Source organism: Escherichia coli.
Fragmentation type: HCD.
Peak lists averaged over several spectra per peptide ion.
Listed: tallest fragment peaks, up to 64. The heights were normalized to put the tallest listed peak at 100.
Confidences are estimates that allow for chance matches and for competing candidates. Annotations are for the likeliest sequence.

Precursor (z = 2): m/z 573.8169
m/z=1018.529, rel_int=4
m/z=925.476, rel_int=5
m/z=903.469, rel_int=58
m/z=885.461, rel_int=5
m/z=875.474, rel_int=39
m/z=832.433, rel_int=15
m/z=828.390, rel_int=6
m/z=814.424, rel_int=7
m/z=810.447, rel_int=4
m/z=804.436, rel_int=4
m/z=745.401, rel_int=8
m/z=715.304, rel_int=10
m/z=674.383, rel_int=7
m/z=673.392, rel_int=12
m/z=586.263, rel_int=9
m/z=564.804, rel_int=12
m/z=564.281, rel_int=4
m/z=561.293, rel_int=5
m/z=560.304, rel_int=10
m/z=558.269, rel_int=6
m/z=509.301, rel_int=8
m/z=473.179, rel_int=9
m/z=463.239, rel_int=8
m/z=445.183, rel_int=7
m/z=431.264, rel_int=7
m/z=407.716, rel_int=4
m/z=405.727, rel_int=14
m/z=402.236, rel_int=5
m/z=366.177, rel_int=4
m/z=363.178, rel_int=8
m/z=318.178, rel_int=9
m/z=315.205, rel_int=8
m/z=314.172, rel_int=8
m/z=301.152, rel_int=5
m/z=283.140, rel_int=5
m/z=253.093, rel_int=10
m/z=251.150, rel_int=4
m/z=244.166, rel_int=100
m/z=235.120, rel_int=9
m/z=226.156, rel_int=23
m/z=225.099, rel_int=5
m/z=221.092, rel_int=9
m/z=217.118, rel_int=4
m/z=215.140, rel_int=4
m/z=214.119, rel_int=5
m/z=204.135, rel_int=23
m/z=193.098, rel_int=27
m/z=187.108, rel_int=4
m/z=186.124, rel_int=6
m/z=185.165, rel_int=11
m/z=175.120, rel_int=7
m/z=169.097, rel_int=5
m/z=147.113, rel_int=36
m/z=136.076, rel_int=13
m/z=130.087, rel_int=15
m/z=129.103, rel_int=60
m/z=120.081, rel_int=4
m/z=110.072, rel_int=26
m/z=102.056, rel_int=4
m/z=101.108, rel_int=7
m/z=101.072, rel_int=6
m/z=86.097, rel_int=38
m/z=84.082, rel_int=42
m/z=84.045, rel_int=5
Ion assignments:
y1 +K: 147.113
y2 +P: 244.166
y3 +A: 315.205
y4 +S: 402.236
y9^2: 509.301
b6: 745.401
b7 +S: 832.433
b8 +A: 903.469
y1-18: 129.103
y1-17: 130.087
y2-18: 226.156
b7-18: 814.424
b7-18^2: 407.716
b8-18: 885.461
a1: 102.056
a7: 804.436
a8: 875.474
imm. E-18: 84.045
imm. K-17: 84.082
imm. L/I: 86.097
imm. Q: 101.072
imm. K: 101.108
imm. F: 120.081
Possible sequences:
- ERFQLASAPK: 0.99
Modified residues: none
Molecular formula: C51H83N15O15
Calculated mass: 1145.6193 Da
Explained intensity: 59%
Cleavages seen: 5 of 9
Protein's organism: Escherichia coli
Stretches of unproven order: R2-A6